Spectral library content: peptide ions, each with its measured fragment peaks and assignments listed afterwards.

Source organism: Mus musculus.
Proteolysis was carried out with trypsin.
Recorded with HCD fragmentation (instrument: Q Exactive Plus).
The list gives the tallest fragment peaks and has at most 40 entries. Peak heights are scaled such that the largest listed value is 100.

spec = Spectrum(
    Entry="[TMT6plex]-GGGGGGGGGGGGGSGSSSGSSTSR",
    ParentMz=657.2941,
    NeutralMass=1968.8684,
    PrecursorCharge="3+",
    mzs=[107.97, 115.05, 133.98, 145.06, 164.92, 172.07, 175.12, 184.07, 214.08, 229.09, 230.17, 241.09, 258.14, 286.65, 299.15, 315.16, 317.16, 343.67, 372.18, 400.70, 429.21, 450.23, 458.25, 462.80, 515.28, 537.26, 572.30, 594.28, 629.32, 681.31, 686.34, 743.36, 768.35, 800.38, 855.37, 857.40, 912.40, 914.43, 999.43, 1056.45],
    intensities=[85, 19, 18, 23, 16, 24, 19, 23, 18, 14, 15, 16, 23, 59, 29, 99, 46, 100, 89, 57, 37, 17, 19, 16, 27, 19, 28, 44, 44, 48, 43, 41, 47, 41, 28, 31, 50, 18, 21, 16],
    assignment=["", "internal GG", "", "internal GS", "", "internal GGG", "y1", "", "", "internal GGGG", "intact tag", "", "", "", "", "", "", "", "", "", "", "y4", "b4", "", "b5", "y5", "b6", "y6", "b7", "y7", "b8", "b9", "y8", "b10", "y9", "b11", "y10", "b12", "y11", "y12"]
)
Confidence in the match: secure

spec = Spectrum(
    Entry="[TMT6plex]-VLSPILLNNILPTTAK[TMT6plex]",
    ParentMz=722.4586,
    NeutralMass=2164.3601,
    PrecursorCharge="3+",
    mzs=[105.07, 110.07, 120.08, 134.06, 136.08, 200.14, 228.13, 229.09, 230.17, 248.18, 313.71, 315.18, 325.15, 329.24, 335.17, 336.17, 342.18, 343.18, 373.73, 376.27, 413.07, 426.79, 430.16, 442.32, 447.31, 511.34, 529.35, 539.86, 548.36, 588.86, 597.37, 649.40, 653.91, 711.49, 739.49, 746.46, 852.57, 859.54, 965.65, 1193.74],
    intensities=[20, 13, 9, 14, 20, 8, 13, 16, 38, 25, 12, 10, 10, 15, 10, 13, 13, 18, 13, 30, 18, 19, 18, 15, 22, 12, 33, 11, 27, 8, 18, 17, 8, 10, 71, 100, 63, 22, 14, 8],
    assignment=["", "", "", "", "", "internal LN-CO", "internal LN", "internal NN", "intact tag", "", "", "", "", "b1", "", "", "internal LNN", "", "y5^2", "y1", "", "", "", "b2", "y2", "b3-H2O", "b3", "", "y3", "", "", "y4", "", "a5", "b5", "y5", "b6", "y6", "b7", "b9"]
)
Confidence in the match: secure

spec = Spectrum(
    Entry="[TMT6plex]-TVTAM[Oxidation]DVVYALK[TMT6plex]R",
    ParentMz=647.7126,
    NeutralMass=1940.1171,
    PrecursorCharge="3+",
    mzs=[136.08, 173.15, 175.12, 186.15, 230.17, 248.18, 303.22, 331.22, 402.29, 430.29, 489.82, 515.35, 523.83, 531.33, 539.35, 573.86, 602.37, 611.71, 620.38, 626.04, 626.38, 643.04, 660.89, 699.47, 716.50, 724.43, 746.42, 773.96, 800.43, 824.98, 852.51, 860.50, 861.01, 861.51, 862.01, 864.43, 879.56, 894.01, 899.50, 978.63],
    intensities=[8, 3, 13, 4, 24, 3, 4, 7, 4, 5, 3, 3, 5, 6, 20, 3, 8, 3, 3, 5, 100, 3, 5, 3, 3, 4, 3, 3, 15, 3, 3, 3, 6, 14, 23, 3, 4, 3, 4, 4],
    assignment=["immonium Y", "", "y1", "", "intact tag", "", "a1", "b1", "a2", "b2", "y6^2", "y2-NH3", "", "b3", "y7^2", "", "b4", "", "", "", "p-CH4SO^3", "", "", "y4-NH3", "y4", "", "", "", "b6-CH4SO", "", "", "", "", "", "", "b6", "y5", "", "b7-CH4SO", "y6"]
)
Confidence in the match: secure